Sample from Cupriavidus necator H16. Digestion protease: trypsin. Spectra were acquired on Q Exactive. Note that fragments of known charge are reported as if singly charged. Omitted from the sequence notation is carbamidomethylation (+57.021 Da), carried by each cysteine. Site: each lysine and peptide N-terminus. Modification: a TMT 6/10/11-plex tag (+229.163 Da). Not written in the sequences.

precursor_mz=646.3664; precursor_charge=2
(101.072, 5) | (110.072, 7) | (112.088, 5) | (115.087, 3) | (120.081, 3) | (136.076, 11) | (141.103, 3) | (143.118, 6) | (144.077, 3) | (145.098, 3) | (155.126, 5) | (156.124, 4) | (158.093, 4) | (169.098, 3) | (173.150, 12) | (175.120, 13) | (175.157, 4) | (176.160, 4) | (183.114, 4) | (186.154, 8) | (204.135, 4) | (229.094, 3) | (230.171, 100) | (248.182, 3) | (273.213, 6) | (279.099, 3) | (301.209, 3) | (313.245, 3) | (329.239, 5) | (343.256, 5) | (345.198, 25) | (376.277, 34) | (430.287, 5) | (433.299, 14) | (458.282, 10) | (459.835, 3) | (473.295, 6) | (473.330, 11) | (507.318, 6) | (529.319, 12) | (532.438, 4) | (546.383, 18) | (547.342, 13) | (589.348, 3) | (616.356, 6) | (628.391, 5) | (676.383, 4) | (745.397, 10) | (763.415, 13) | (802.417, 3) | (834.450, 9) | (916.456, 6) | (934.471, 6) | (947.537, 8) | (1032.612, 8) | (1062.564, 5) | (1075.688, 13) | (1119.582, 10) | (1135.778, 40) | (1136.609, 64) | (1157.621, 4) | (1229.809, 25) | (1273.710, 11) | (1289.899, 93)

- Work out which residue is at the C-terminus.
  Lysine, K.

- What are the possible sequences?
  1. DLASQ[Deamidated]GNK, near certain

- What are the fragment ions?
  y1 at 376.277 | y3 at 547.342 | y4 at 676.383 | y5 at 763.415 | y6 at 834.450 | y7 at 947.537 | b1 at 345.198 | b2 at 458.282 | b3 at 529.319 | b4 at 616.356 | b5 at 745.397 | b6 at 802.417 | b7 at 916.456 | y2-NH3 at 473.295 | a2 at 430.287 | tag ion at 230.171